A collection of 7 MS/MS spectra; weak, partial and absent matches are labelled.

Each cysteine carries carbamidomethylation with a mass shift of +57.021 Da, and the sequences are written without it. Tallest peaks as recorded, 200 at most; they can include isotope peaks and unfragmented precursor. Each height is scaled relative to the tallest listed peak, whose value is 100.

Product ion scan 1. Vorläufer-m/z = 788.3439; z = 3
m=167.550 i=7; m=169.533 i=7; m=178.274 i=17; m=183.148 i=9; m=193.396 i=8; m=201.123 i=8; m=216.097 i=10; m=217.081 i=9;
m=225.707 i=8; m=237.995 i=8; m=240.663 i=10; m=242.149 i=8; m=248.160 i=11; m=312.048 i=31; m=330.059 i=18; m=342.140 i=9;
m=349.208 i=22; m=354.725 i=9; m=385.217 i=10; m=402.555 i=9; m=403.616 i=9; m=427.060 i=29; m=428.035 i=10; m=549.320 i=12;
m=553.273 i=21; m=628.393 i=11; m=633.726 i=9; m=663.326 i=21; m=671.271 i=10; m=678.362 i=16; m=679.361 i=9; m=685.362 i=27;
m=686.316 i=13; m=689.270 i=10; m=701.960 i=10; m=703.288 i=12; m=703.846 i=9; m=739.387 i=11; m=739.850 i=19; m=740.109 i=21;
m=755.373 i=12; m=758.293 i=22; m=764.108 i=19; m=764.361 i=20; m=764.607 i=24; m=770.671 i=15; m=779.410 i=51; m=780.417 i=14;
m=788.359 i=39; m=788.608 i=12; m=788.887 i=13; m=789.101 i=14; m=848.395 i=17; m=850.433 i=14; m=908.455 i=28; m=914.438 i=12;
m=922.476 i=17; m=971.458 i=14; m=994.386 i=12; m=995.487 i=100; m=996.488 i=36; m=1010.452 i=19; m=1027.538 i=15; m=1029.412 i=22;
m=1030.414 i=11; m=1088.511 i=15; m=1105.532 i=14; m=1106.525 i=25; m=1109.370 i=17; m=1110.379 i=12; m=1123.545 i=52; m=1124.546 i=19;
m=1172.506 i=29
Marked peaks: y2 at 248.160; y3 at 349.208; y5 at 549.320; y6 at 678.362; y7 at 779.410; y8 at 908.455; y9 at 995.487; y10 at 1123.545; b7 at 689.270; y10-H2O at 1105.532; y10-NH3 at 1106.525; y10-H2O++ at 553.273; b4-H2O at 342.140; b8-H3PO4 at 758.293; b11-H3PO4 at 1029.412; b11-H2O at 1109.370; internal SI at 201.123; internal SQ at 216.097; internal SE at 217.081; internal IQ at 242.149; y6 isotope at 679.361; y7 isotope at 780.417; y9 isotope at 996.488; b11-H3PO4 isotope at 1030.414; b11-H2O isotope at 1110.379; y10 isotope at 1124.546
ID: SGSQEEAS[Phospho]PSSIQSETETVTTK - 0.80; alternatively SGSQEEASPS[Phospho]SIQSETETVTTK - 0.10
Localization is not certain.
Measured neutral mass: 2362.010 Da

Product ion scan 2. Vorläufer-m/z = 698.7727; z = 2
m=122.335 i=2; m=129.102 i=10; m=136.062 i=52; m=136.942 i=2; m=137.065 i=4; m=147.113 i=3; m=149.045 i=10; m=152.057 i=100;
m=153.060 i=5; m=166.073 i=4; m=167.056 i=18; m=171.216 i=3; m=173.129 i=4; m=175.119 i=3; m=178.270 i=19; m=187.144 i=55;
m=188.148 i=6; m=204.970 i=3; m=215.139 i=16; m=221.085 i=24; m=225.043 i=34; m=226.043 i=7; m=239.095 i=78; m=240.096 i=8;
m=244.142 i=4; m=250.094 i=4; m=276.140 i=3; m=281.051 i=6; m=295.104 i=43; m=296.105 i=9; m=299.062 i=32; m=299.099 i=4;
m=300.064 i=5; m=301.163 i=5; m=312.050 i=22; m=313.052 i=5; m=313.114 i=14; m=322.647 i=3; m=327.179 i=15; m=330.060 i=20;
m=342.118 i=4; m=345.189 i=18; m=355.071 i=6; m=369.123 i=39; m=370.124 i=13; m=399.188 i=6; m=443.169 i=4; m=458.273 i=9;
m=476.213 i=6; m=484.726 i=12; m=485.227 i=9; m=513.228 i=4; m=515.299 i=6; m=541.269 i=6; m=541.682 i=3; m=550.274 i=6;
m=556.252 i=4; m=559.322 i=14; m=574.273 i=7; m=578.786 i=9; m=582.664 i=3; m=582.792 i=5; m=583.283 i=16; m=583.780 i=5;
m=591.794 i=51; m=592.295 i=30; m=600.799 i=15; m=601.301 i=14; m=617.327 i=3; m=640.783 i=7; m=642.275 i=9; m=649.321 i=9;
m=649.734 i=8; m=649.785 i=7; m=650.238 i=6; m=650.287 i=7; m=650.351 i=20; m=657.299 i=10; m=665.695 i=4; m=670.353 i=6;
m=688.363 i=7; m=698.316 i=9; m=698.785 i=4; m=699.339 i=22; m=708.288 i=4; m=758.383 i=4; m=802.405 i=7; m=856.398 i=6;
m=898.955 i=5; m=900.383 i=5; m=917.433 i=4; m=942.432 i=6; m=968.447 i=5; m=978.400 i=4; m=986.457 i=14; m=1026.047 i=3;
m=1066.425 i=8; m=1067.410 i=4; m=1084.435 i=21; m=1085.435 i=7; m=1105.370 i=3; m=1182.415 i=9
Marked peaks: y1 at 175.119; y2 at 342.118; y3 at 443.169; y4 at 556.252; y5 at 657.299; y7 at 900.383; y9 at 1182.415; b2 at 215.139; y2-H3PO4 at 244.142; y3-H3PO4 at 345.189; y4-H3PO4 at 458.273; y5-H3PO4 at 559.322; y6-H3PO4 at 688.363; y7-H3PO4 at 802.405; y8-H3PO4 at 917.433; y9-H3PO4 at 1084.435; b4-H3PO4 at 399.188; b5-H3PO4 at 513.228; b6-H3PO4 at 642.275; b8-H3PO4 at 856.398; a2 at 187.144; precursor-H3PO4++ at 649.785; precursor++ at 698.785; a2 isotope at 188.148; precursor-H3PO4++ isotope at 650.287; y9-H3PO4 isotope at 1085.435
ID: TLS[Phospho]DNETITS[Phospho]R - 0.98
Modifications: phosphorylation on S3 and phosphorylation on S10 | Precursor error: -0.8 ppm | Cleavages seen: 7 of 10 | Measured neutral mass: 1395.531 Da

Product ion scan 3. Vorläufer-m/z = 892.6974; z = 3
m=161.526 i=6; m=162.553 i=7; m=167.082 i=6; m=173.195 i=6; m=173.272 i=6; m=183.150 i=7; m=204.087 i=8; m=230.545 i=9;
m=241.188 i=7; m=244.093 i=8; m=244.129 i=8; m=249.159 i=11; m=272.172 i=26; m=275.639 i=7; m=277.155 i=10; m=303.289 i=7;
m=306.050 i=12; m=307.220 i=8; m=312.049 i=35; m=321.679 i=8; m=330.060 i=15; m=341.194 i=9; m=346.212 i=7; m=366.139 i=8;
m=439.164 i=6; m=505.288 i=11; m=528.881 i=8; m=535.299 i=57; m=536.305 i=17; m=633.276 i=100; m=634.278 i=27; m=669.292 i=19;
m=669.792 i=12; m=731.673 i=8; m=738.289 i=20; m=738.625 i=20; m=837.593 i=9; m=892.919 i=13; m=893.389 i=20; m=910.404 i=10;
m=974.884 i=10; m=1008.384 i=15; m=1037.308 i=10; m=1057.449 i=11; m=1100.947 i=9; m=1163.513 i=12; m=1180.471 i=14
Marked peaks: none made
ID: unassigned
Measured neutral mass: 2675.070 Da

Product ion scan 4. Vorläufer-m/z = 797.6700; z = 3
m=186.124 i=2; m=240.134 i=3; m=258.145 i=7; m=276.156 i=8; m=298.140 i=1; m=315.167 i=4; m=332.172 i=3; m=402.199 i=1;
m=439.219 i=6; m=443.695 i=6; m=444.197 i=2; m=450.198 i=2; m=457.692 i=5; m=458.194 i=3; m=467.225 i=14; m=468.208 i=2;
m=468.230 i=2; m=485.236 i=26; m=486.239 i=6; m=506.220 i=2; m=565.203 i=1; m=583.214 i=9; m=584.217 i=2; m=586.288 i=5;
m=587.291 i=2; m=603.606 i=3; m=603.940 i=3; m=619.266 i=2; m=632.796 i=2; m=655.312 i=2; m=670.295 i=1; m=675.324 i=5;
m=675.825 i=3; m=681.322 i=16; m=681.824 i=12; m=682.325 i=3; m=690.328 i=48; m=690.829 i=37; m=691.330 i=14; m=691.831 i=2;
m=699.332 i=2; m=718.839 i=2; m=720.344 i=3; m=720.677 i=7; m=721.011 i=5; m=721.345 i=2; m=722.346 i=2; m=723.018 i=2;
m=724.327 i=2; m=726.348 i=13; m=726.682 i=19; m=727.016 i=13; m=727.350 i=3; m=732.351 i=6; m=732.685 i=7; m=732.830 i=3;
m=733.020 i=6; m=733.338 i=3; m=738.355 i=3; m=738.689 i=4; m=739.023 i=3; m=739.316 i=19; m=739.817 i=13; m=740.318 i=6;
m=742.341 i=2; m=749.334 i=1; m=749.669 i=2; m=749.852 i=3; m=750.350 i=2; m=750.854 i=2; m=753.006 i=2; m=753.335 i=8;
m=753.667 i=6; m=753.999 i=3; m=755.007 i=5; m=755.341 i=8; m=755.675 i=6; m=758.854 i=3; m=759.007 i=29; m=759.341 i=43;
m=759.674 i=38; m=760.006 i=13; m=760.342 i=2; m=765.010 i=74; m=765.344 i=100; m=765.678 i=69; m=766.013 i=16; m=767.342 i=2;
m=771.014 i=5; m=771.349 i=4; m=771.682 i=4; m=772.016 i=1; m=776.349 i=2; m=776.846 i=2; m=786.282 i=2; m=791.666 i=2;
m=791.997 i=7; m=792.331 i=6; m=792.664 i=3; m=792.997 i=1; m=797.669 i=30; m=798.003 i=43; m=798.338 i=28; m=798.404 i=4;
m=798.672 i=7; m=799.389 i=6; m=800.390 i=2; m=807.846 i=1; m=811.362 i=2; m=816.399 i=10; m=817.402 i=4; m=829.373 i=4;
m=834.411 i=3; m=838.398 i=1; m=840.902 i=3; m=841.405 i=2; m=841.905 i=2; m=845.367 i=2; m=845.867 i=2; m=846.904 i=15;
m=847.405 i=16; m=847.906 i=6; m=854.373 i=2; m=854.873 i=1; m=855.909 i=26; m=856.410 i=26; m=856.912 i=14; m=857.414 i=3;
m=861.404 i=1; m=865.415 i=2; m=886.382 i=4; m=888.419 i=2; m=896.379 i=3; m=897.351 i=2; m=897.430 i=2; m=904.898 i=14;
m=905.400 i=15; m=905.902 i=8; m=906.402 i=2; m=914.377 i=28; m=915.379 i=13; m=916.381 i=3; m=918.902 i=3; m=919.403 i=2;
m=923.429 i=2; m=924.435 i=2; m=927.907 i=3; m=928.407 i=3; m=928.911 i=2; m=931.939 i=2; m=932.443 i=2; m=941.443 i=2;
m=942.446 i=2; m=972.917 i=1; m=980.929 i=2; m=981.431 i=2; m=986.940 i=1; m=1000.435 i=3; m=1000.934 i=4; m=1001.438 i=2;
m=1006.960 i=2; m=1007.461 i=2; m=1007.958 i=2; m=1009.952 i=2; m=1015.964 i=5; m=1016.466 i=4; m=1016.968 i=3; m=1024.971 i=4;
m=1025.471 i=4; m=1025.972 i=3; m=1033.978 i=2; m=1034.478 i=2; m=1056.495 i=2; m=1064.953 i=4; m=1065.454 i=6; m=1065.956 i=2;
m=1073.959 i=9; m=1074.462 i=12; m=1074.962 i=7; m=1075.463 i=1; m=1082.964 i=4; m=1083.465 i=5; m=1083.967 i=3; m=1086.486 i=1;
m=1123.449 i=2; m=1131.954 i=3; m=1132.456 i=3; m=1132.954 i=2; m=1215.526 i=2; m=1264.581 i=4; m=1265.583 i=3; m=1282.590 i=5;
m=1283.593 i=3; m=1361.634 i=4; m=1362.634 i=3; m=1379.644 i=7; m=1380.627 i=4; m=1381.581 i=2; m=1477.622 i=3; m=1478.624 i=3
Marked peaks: y2 at 276.156; y3 at 439.219; y4 at 586.288; y12 at 1477.622; y12++ at 739.316; y13++ at 807.846; y15++ at 904.898; y19++ at 1131.954; b2 at 186.124; b3 at 315.167; b5 at 583.214; b8 at 914.377; b8++ at 457.692; b9++ at 506.220; b11++ at 619.266; b13++ at 732.830; y2-H2O at 258.145; y5-H2O at 655.312; y6-H2O at 742.341; y7-H3PO4 at 829.373; y9-H3PO4 at 1056.495; y11-H3PO4 at 1282.590; y12-H3PO4 at 1379.644; y12-H3PO4++ at 690.328; y13-H3PO4++ at 758.854; y15-H3PO4++ at 855.909; y19-H3PO4++ at 1082.964; y19-NH3++ at 1123.449; b3-NH3 at 298.140; b5-H3PO4 at 485.236; b5-H2O at 565.203; b8-H3PO4 at 816.399; b8-NH3 at 897.351; b14-H3PO4++ at 767.342; b16-H3PO4++ at 854.373; b17-H3PO4++ at 927.907; b19-H3PO4++ at 1073.959; a8 at 886.382; precursor-H3PO4+++ at 765.010; precursor-H2O+++ at 791.666; precursor-NH3+++ at 791.997; precursor+++ at 797.669; internal PPH at 332.172; b8++ isotope at 458.194; b5-H3PO4 isotope at 486.239; b5 isotope at 584.217; y4 isotope at 587.291; y12-H3PO4++ isotope at 690.829; y12-H3PO4++ 2nd isotope at 691.330; y12-H3PO4++ 3rd isotope at 691.831; b13++ isotope at 733.338; y12++ isotope at 739.817; y12++ 2nd isotope at 740.318; precursor-H3PO4+++ isotope at 765.344; precursor-H3PO4+++ 2nd isotope at 765.678; precursor-H3PO4+++ 3rd isotope at 766.013; precursor-NH3+++ isotope at 792.331; precursor-NH3+++ 2nd isotope at 792.664; precursor-NH3+++ 3rd isotope at 792.997; precursor+++ isotope at 798.003; precursor+++ 2nd isotope at 798.338; precursor+++ 3rd isotope at 798.672; b8-H3PO4 isotope at 817.402; b16-H3PO4++ isotope at 854.873; y15-H3PO4++ isotope at 856.410; y15-H3PO4++ 2nd isotope at 856.912; y15-H3PO4++ 3rd isotope at 857.414; y15++ isotope at 905.400; y15++ 2nd isotope at 905.902; y15++ 3rd isotope at 906.402; b8 isotope at 915.379; b8 2nd isotope at 916.381; b17-H3PO4++ isotope at 928.407; b17-H3PO4++ 2nd isotope at 928.911; b19-H3PO4++ isotope at 1074.462; b19-H3PO4++ 2nd isotope at 1074.962; b19-H3PO4++ 3rd isotope at 1075.463; y19-H3PO4++ isotope at 1083.465; y19-H3PO4++ 2nd isotope at 1083.967; y19++ isotope at 1132.456; y19++ 2nd isotope at 1132.954; y11-H3PO4 isotope at 1283.593; y12-H3PO4 isotope at 1380.627; y12 isotope at 1478.624
ID: KGES[Phospho]TPPHPPENLS[Phospho]SSFYEK - 0.30; alternatively KGEST[Phospho]PPHPPENLS[Phospho]SSFYEK - 0.25; alternatively KGES[Phospho]TPPHPPENLSS[Phospho]SFYEK - 0.10; alternatively KGES[Phospho]TPPHPPENLSSS[Phospho]FYEK - 0.10; alternatively something else - 0.25
Localization is not certain.
Measured neutral mass: 2389.988 Da

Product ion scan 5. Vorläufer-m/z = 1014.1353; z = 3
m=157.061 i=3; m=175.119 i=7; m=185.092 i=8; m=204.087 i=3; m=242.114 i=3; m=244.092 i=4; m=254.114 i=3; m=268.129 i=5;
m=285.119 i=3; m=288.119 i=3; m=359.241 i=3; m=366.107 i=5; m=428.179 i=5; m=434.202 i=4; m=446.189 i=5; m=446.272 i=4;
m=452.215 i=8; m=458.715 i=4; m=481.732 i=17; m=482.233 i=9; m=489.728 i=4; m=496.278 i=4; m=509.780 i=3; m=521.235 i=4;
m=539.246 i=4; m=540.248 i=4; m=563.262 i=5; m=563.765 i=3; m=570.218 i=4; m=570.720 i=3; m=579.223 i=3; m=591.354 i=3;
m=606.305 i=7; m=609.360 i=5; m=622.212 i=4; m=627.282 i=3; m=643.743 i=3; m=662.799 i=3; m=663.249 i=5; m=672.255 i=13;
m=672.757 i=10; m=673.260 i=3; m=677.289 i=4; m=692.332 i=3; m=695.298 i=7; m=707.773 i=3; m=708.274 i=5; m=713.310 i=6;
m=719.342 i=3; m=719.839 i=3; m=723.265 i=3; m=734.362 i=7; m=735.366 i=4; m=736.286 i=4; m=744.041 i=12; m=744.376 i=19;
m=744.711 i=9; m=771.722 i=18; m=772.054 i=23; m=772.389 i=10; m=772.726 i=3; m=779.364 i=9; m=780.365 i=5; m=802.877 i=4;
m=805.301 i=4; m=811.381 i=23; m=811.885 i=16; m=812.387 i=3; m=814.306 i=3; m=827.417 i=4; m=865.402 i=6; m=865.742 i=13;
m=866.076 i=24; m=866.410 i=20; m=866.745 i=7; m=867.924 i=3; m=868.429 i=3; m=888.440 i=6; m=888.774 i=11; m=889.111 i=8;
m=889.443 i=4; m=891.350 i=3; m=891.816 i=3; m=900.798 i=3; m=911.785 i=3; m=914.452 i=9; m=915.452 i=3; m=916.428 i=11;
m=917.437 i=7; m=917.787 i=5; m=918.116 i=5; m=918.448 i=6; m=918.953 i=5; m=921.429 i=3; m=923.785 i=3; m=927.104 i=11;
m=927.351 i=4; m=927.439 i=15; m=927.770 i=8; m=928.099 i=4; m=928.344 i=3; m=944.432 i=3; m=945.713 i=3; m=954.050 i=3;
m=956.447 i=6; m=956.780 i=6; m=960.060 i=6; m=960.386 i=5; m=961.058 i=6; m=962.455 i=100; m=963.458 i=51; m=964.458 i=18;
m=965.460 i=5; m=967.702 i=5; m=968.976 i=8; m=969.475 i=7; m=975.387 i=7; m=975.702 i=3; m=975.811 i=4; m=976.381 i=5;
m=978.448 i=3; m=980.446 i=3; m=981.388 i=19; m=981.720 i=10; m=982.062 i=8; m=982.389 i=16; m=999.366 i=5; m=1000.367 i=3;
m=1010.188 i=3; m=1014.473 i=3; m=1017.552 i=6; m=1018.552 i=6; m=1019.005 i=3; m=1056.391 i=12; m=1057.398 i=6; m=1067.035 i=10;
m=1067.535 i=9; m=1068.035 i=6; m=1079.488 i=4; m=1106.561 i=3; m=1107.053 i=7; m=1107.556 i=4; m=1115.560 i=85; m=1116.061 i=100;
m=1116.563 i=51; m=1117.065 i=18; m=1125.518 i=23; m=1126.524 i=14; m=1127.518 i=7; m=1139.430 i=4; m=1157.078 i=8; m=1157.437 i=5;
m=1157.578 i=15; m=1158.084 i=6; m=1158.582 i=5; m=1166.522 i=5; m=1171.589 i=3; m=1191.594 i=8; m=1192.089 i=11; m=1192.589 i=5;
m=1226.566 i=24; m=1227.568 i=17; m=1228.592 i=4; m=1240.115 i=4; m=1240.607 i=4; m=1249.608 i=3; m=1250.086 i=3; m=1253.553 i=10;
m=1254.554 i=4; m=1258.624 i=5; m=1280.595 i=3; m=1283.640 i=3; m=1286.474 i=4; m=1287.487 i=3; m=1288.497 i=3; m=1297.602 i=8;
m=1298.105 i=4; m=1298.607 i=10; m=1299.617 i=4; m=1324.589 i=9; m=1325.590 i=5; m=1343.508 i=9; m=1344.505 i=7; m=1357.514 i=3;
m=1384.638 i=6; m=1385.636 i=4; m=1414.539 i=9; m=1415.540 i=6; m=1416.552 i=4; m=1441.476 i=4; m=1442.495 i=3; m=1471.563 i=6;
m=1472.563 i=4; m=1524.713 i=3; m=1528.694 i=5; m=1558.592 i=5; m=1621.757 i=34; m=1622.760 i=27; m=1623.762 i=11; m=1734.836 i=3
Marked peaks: y1 at 175.119; y6 at 692.332; y7 at 779.364; y8 at 916.428; y8++ at 458.715; y9 at 1079.488; y9++ at 540.248; y10 at 1166.522; y11 at 1253.553; y11++ at 627.282; y12 at 1324.589; y12++ at 662.799; y13++ at 719.342; y14 at 1524.713; y15 at 1621.757; y15++ at 811.381; y16 at 1734.836; y16++ at 867.924; y18++ at 968.976; y20++ at 1067.035; y21++ at 1115.560; y26+++ at 927.104; b5 at 446.189; y15-NH3++ at 802.877; y21-H2O++ at 1106.561; y21-NH3++ at 1107.053; y22-H3PO4++ at 1157.078; b2-H2O at 157.061; b3-H2O at 244.092; b5-H2O at 428.179; b8-H3PO4 at 713.310; internal PST[Phospho] at 366.107; internal PPVTT at 496.278; internal PPVTTL at 609.360; y13++ isotope at 719.839; y7 isotope at 780.365; y15++ isotope at 811.885; y15++ 2nd isotope at 812.387; y16++ isotope at 868.429; y8 isotope at 917.437; y8 2nd isotope at 918.448; y26+++ isotope at 927.439; y26+++ 2nd isotope at 927.770; y26+++ 3rd isotope at 928.099; y18++ isotope at 969.475; y20++ isotope at 1067.535; y20++ 2nd isotope at 1068.035; y21-NH3++ isotope at 1107.556; y21++ isotope at 1116.061; y21++ 2nd isotope at 1116.563; y21++ 3rd isotope at 1117.065; y22-H3PO4++ isotope at 1157.578; y22-H3PO4++ 2nd isotope at 1158.084; y22-H3PO4++ 3rd isotope at 1158.582; y11 isotope at 1254.554; y12 isotope at 1325.590; y15 isotope at 1622.760; y15 2nd isotope at 1623.762
ID: SSSPSPST[Phospho]PPVTTLPSLASSYHSNTQSSR - 0.75; alternatively SSSPSPS[Phospho]TPPVTTLPSLASSYHSNTQSSR - 0.10; alternatively SSSPS[Phospho]PSTPPVTTLPSLASSYHSNTQSSR - 0.05
Localization is not certain.
Measured neutral mass: 3039.384 Da

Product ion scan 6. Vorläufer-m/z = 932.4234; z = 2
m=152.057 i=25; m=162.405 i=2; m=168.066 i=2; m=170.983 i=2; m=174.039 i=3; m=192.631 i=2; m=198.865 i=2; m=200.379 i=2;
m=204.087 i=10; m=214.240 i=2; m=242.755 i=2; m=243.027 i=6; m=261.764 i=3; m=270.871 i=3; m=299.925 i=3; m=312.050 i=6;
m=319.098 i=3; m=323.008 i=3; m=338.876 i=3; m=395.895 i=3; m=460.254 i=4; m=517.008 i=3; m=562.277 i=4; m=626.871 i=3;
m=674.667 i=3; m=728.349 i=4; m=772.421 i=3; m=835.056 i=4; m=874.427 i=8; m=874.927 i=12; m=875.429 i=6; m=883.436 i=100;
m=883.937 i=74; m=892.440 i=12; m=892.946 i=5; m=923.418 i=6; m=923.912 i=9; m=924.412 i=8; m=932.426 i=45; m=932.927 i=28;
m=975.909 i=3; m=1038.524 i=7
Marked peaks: none made
ID: not identified
Measured neutral mass: 1862.832 Da

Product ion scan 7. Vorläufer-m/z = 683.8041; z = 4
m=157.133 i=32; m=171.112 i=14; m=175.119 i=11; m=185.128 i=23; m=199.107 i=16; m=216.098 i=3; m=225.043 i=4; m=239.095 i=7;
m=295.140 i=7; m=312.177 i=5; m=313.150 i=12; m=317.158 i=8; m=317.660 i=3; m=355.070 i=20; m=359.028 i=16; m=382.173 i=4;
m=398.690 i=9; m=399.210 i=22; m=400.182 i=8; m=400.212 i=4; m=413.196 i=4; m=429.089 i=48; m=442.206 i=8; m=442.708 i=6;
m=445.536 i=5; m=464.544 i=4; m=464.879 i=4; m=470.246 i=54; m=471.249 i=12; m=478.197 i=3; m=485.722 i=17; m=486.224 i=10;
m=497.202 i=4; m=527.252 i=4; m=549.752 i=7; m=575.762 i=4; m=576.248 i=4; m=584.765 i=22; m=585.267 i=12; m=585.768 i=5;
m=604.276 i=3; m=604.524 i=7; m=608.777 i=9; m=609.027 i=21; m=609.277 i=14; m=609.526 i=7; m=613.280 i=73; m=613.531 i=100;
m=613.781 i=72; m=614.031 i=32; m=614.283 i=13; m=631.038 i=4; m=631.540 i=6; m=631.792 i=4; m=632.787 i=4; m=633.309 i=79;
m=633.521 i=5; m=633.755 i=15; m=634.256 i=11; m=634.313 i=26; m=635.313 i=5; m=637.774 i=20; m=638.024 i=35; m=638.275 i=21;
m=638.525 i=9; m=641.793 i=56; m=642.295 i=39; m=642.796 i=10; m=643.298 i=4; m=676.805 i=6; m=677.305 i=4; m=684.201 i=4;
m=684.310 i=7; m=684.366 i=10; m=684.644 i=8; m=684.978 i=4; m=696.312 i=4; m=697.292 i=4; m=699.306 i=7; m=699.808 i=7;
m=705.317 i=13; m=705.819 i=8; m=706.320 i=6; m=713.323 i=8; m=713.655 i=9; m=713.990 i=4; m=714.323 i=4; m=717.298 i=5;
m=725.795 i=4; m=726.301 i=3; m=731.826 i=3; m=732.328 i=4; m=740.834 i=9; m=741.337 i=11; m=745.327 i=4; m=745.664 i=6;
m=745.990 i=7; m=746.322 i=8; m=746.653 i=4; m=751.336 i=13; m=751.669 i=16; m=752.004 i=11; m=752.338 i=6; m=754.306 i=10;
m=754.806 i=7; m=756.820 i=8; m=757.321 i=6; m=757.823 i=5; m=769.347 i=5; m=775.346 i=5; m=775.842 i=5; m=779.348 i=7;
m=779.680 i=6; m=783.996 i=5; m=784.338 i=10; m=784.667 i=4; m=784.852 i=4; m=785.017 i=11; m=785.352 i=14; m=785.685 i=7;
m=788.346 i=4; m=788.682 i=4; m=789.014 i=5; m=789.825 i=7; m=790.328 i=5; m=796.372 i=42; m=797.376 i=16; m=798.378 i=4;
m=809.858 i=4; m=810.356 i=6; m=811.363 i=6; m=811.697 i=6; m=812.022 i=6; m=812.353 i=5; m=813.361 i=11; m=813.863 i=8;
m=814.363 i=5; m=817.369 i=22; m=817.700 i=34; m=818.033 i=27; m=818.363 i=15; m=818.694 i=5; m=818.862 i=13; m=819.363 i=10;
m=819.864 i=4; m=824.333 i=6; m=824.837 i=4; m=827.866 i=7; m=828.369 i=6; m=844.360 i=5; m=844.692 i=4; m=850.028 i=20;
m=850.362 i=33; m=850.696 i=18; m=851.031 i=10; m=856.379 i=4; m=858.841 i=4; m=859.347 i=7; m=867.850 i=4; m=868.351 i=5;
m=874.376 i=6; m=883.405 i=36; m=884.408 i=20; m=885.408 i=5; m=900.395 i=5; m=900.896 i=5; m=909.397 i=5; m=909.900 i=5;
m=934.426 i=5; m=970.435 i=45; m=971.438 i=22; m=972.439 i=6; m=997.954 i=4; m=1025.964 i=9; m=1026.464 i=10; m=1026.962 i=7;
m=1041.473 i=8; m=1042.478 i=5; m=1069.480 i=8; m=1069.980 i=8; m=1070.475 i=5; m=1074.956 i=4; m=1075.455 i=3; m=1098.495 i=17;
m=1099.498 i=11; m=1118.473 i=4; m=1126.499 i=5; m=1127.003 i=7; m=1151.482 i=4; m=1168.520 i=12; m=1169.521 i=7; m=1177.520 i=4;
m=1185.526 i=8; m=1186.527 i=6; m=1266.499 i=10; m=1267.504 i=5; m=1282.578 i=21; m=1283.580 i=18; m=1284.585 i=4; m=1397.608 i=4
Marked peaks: y1 at 175.119; y2 at 312.177; y3 at 399.210; y4 at 470.246; y5 at 633.309; y5++ at 317.158; y6 at 796.372; y6++ at 398.690; y7 at 883.405; y7++ at 442.206; y7+++ at 295.140; y8 at 970.435; y8++ at 485.722; y9 at 1041.473; y10 at 1098.495; y10++ at 549.752; y11 at 1185.526; y12 at 1282.578; y12++ at 641.793; y13 at 1397.608; y13++ at 699.306; y14++ at 756.820; y15++ at 813.361; y18++ at 934.426; y21++ at 1074.956; y22++ at 1118.473; y23+++ at 783.996; y25+++ at 850.028; y25++++ at 637.774; b2 at 185.128; y6-NH3 at 779.348; y12-H2O++ at 632.787; y21-H3PO4++ at 1025.964; y22-H3PO4++ at 1069.480; y23-H3PO4++ at 1126.499; b15-NH3++ at 717.298; a2 at 157.133; internal PT-CO at 171.112; internal PT at 199.107; internal TN at 216.098; internal PTN at 313.150; internal PTNS at 400.182; y5++ isotope at 317.660; y3 isotope at 400.212; y7++ isotope at 442.708; y4 isotope at 471.249; y8++ isotope at 486.224; y25++++ isotope at 638.024; y25++++ 2nd isotope at 638.275; y25++++ 3rd isotope at 638.525; y12++ isotope at 642.295; y12++ 2nd isotope at 642.796; y12++ 3rd isotope at 643.298; y13++ isotope at 699.808; y14++ isotope at 757.321; y14++ 2nd isotope at 757.823; y23+++ isotope at 784.338; y23+++ 2nd isotope at 784.667; y6 isotope at 797.376; y6 2nd isotope at 798.378; y15++ isotope at 813.863; y15++ 2nd isotope at 814.363; y25+++ isotope at 850.362; y25+++ 2nd isotope at 850.696; y25+++ 3rd isotope at 851.031; y7 isotope at 884.408; y7 2nd isotope at 885.408; y8 isotope at 971.438; y8 2nd isotope at 972.439; y21-H3PO4++ isotope at 1026.464; y21-H3PO4++ 2nd isotope at 1026.962; y9 isotope at 1042.478; y22-H3PO4++ isotope at 1069.980; y22-H3PO4++ 2nd isotope at 1070.475; y21++ isotope at 1075.455; y10 isotope at 1099.498; y23-H3PO4++ isotope at 1127.003; y11 isotope at 1186.527; y12 isotope at 1283.580; y12 2nd isotope at 1284.585
ID: LAPTNSGGS[Phospho]GGKLDDPSGASSYYASHR - 0.70; alternatively LAPTNS[Phospho]GGSGGKLDDPSGASSYYASHR - 0.30
Localization is not certain.
Measured neutral mass: 2731.187 Da

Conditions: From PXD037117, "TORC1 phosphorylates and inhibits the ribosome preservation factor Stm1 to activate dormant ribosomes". Species listed for the study: Saccharomyces cerevisiae and Homo sapiens. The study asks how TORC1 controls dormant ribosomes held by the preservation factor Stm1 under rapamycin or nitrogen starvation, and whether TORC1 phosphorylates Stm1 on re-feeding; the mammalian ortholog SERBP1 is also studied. The peptides were measured on Orbitrap Fusion Lumos.